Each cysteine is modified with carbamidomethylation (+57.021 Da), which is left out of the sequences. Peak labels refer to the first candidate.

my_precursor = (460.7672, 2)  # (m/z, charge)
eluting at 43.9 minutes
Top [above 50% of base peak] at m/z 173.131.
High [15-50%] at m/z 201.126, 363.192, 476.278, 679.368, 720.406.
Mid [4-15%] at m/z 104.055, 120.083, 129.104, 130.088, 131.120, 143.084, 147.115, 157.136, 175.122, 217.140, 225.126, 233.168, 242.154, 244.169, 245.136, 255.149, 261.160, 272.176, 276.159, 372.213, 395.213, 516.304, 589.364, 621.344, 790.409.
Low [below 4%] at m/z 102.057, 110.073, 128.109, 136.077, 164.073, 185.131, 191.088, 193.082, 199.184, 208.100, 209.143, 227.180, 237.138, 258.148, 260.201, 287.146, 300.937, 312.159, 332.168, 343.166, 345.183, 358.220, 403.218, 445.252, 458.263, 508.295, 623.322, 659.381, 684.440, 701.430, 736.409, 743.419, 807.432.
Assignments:
  102.057 imm E
  104.055 imm M
  129.104 y1-H2O
  130.088 y1-NH3
  147.115 y1
  173.131 a2
  199.184 int. II-CO
  201.126 b2
  217.140 int. IM-CO
  227.180 int. II
  245.136 int. IM
  258.148 y2-H2O
  276.159 y2
  332.168 b3
  345.183 y3-H2O
  358.220 int. IMI
  363.192 y3
  445.252 b4
  458.263 y4-H2O
  476.278 y4
  589.364 y5
  720.406 y6
Best match: SIMIISEK (99%)
Molecular formula: C40H73N9O13S
Monoisotopic mass: 919.5049 Da
Intensity explained: 59%
Backbone bonds with an ion: 6 of 7
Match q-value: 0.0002
Taxon: Brochothrix thermosphacta
Measured neutral mass: 919.520 Da

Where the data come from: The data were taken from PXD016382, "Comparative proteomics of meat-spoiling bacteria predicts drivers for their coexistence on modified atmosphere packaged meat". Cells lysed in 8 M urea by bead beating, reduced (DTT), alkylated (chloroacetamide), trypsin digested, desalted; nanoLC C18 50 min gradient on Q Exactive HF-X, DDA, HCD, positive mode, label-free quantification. The sample: material: bacterial cells; medium: meat simulation medium; time: exponential growth phase. The digest was prepared with trypsin. Tandem mass spectra were obtained on Q Exactive HF-X by means of HCD fragmentation.